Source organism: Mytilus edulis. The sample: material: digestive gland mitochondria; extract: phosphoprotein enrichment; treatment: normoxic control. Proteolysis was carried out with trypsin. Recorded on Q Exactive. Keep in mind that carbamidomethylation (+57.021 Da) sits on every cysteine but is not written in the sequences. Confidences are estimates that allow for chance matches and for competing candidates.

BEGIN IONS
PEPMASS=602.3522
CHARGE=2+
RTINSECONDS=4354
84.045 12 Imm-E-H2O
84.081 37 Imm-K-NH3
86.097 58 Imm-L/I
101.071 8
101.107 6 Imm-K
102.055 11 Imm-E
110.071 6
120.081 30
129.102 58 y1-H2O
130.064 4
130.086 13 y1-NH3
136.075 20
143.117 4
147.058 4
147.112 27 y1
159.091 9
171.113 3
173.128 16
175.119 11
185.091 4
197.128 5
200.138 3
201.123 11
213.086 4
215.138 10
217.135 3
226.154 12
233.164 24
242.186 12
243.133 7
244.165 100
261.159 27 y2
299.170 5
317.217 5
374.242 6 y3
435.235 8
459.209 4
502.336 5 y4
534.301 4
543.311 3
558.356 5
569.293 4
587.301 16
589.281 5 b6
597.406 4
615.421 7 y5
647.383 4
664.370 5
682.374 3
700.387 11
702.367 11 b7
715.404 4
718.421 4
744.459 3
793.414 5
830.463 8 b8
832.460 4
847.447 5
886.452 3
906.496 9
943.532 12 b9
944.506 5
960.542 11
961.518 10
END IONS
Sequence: SEATISIKLNK
Conf.: moderate, 70%